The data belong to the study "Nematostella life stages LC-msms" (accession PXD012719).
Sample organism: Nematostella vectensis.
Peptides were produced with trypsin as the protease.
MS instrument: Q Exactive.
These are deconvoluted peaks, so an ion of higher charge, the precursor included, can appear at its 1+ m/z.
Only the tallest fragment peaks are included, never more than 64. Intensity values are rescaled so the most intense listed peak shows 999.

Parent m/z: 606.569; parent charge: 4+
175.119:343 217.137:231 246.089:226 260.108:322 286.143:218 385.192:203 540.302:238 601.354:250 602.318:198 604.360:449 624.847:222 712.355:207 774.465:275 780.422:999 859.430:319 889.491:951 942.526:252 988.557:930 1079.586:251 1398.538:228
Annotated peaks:
- 175.119: y1
- 246.089: int. NM
- 602.318: prec-NH3 4+
- 604.360: y5
- 712.355: b7
- 774.465: y7
- 859.430: b8
- 889.491: y8
- 988.557: y9
Proposed peptide: LIGQQGDFFANMIVDAVMAVKR (prob. 0.90)
Modifications: none; Theoretical neutral mass: 2422.2501 Da; Explained intensity: 53%; Bond coverage: 7 of 21; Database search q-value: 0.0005; From protein: T-complex protein 1 subunit alpha (NEMVEDRAFT_v1g109595, A7S924); Location: 110-131; Organism: Nematostella vectensis; Observed mass: 2422.247 Da